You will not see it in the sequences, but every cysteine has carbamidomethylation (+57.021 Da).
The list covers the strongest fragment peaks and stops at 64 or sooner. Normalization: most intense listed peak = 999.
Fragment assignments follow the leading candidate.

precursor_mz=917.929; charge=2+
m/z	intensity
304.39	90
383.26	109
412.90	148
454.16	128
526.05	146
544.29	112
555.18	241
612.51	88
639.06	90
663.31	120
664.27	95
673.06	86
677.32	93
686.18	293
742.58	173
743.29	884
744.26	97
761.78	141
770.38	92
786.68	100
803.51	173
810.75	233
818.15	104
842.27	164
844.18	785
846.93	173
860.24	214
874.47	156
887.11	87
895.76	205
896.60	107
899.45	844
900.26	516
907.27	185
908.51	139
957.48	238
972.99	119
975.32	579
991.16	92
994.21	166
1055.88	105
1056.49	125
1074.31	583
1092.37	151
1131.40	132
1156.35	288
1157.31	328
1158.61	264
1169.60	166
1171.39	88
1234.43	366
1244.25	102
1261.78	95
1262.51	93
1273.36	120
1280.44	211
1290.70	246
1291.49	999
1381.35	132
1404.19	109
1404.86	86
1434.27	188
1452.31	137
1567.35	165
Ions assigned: 454.16 y4, 555.18 y5 +T, 686.18 y6 +M, 743.29 y7 +G, 844.18 y8 +T, 975.32 y9 +M, 1074.31 y10 +V, 1234.43 y11 +C, 1291.49 y12 +G, 810.75 y15++ +ESI, 544.29 b5, 860.24 b8 +GCV, 1092.37 b10 +MT, 1280.44 b12 +GM, 842.27 b8-H2O, 1131.40 b11-H2O, 1262.51 b12-H2O, 744.26 y7 isotope
Suggested sequence: ITESIGCVMTGMTADSR(+6.02)
Chance of being right: 99%
PTMs: a heavy SILAC label on R17
Share of listed intensity explained: 45%
Species: Mus musculus
Observed mass: 1833.843 Da
Residues the ladder does not order: I1-T2, E3-I5, A14-R17

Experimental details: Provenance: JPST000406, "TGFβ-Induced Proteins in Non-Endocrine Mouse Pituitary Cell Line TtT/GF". organism=Mus musculus. Conditions of this sample: strain: TtT/GF; material: cultured cells; silac mix: vehicle (light) and SB431542 TGFβ receptor I inhibitor (heavy); fraction: fraction 2. Digestion enzyme: trypsin. Note that the instrument was LTQ Orbitrap. Fragment tolerance: 0.5 m/z.